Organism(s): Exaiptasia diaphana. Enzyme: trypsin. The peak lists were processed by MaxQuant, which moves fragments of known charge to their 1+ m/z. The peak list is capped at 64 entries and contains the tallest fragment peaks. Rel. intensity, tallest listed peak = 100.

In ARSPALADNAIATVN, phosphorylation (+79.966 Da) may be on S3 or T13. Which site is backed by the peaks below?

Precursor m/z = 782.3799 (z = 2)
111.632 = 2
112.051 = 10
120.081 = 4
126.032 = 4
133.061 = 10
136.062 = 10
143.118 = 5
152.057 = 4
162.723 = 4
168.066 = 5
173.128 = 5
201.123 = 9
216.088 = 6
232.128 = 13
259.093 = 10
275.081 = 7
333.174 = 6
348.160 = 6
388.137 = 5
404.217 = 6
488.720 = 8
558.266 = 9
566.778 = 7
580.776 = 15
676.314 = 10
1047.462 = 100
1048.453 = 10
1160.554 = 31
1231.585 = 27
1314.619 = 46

site: S3 | peptide: ARS[Phospho]PALADNAIATVN. Fits S3, not T13: b11++ at 580.776, b10+ at 1047.462 and b11+ at 1160.554.

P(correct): 0.99
Annotation: y1+ 133.061, y2+ 232.128, y3+ 333.174, y4+ 404.217, b6+ 676.314, b9++ 488.720, b10+ 1047.462, b11+ 1160.554, b11++ 580.776, b12+ 1231.585, b13-H2O+ 1314.619, int. TV-CO 173.128, int. TV 201.123, b10+ isotope 1048.453